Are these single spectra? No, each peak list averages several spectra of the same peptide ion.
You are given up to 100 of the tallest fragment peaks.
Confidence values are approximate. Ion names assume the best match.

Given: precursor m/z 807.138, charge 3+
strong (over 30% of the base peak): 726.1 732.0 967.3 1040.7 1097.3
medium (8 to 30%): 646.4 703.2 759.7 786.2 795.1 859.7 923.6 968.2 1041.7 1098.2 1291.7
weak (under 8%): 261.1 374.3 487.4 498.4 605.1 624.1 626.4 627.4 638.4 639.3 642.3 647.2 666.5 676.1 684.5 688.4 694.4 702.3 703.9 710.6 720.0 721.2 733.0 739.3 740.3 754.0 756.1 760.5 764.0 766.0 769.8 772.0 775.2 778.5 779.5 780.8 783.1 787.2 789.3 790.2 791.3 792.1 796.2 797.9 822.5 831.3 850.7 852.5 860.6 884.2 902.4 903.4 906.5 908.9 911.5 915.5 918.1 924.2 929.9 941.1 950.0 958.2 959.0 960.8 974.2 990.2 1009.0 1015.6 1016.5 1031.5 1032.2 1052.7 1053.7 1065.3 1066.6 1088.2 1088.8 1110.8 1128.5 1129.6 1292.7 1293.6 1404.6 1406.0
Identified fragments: {"y(4)": 498.4, "y(5) +Q": 626.4, "y(6) +L": 739.3, "y(7) +L": 852.5, "y(9) +SL": 1052.7, "y(12) +PAA": 1291.7, "y(12)++": 646.4, "y(13)++ +L": 703.2, "y(14)++ +I": 759.7, "y(15)++ +A": 795.1, "y(16)++ +E": 859.7, "y(17)++ +Q": 923.6, "y(18)++ +S": 967.3, "y(19)++ +M[Oxidation]": 1040.7, "y(20)++ +I": 1097.3, "y(20)+++": 732.0, "b(4)": 487.4, "b(6) +SQ": 702.3, "b(7) +E": 831.3, "b(8) +A": 902.4, "b(9) +I": 1015.6, "y(15)-H2O++": 786.2, "y(20)-H2O+++ or y(20)-NH3+++": 726.1, "y(6) iso1": 740.3, "b(8) iso1": 903.4, "b(9) iso1": 1016.5, "y(9) iso1": 1053.7, "y(12) iso1": 1292.7}
ID: IIIM[Oxidation]SQEAILPAASLLLQHLTK
Conf.: 0.99
Chemical formula: C110H191N27O31S | Calculated monoisotopic mass: 2418.3920 Da | Explained intensity: 62% | Cleavages seen: 14 of 21

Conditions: Sample from Schizosaccharomyces pombe. Fragmentation = CID. Fragment m/z values are accurate only to about 0.5.